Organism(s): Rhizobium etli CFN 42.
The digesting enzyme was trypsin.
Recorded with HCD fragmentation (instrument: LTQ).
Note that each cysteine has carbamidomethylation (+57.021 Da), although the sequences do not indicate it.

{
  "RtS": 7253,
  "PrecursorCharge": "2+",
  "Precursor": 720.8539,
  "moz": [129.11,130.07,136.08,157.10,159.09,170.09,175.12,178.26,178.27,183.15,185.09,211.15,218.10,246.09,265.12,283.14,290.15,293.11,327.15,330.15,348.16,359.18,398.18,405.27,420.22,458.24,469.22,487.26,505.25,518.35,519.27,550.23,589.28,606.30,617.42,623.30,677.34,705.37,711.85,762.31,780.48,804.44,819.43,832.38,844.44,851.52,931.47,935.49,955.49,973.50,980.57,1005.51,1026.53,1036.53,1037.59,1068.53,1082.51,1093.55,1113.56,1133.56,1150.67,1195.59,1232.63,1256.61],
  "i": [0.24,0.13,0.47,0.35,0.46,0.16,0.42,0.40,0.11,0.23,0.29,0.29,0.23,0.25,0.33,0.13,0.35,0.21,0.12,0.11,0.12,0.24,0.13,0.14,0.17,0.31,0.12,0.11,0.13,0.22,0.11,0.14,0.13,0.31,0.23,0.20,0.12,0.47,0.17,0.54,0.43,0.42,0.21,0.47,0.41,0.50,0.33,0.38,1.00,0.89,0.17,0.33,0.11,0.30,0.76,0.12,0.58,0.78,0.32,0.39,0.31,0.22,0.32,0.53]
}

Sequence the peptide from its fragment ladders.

Converting the precursor at m/z 720.8539 (2+) to neutral mass gives 1439.693 Da.

The y series goes from the C-terminus, and its starting value is water plus a proton (19.018):
y1 175.12: +156.10 = R
y 420.22: +245.10 = maybe M + N; order not shown
y 606.30: +186.08 = W
y 705.37: +99.07 = V
y 804.44: +99.07 = V
y 935.49: +131.05 = M
y 1036.53: +101.04 = T
y 1093.55: +57.02 = G
y 1256.61: +163.06 = Y
The whole peptide (MH+) lies 184.09 above the last y ion, matching maybe P + S; order not shown

The b series is read from the N-terminus and starts from a proton (1.007):
b2 185.09: +184.08 = maybe P + S; order not shown
b3 348.16: +163.07 = Y

Together the steps give <184.08>YGTMVVW<245.10>R, with each open stretch written as its mass.

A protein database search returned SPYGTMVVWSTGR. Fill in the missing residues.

184.08 Da is SP, whose residues add up to 184.085.
245.10 Da is STG, whose residues add up to 245.101.
Whole peptide: calculated 1439.687 Da, measured 1439.693.

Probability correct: 0.99
Identified fragments:
175.12 y1
420.22 y4
606.30 y5
705.37 y6
804.44 y7
935.49 y8
1036.53 y9
1093.55 y10
1256.61 y11
677.34 y12(2+)
185.09 b2
348.16 b3
589.28 y5-NH3
330.15 b3-H2O
157.10 a2
711.85 prec-H2O(2+)
550.23 int(PYGTM)
136.08 imm(Y)
159.09 imm(W)